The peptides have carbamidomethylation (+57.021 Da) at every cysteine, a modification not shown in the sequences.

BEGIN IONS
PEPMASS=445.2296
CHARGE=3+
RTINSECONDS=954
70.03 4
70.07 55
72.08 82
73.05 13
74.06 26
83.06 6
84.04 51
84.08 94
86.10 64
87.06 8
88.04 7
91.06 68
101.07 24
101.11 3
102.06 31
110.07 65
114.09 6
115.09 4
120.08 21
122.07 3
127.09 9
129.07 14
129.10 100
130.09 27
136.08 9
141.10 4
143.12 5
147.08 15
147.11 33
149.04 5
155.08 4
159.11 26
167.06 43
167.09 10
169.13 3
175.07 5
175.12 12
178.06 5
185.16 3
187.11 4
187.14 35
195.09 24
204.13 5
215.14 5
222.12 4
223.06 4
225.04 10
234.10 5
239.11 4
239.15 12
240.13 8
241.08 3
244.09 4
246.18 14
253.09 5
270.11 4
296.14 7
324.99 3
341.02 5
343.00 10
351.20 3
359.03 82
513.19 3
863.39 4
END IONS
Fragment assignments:
  147.11 y1 +K
  74.06 y1(2+)
  204.13 y2 +G
  351.20 y3 +F
  863.39 y9
  215.14 b2 +TL
  129.10 y1-18
  130.09 y1-17
  187.11 y2-17
  187.14 a2
  244.09 internal-GGE
  270.11 internal-PGD
  513.19 internal-PGDGGE
  70.07 immonium P
  84.04 immonium E-18
  84.08 immonium K-17
  86.10 immonium L/I
  88.04 immonium D
  101.07 immonium Q
  101.11 immonium K
  102.06 immonium E
  120.08 immonium F
Likeliest peptide: TLQKPGDGGEFGK - 90%
PTMs: none | Chemical formula: C58H92N16O20 | Calculated monoisotopic mass: 1332.6674 Da | Error: -0.3 ppm | Bonds covered: 5 of 12 | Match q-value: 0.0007

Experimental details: Digestion was done with trypsin. Ions fragmented via HCD.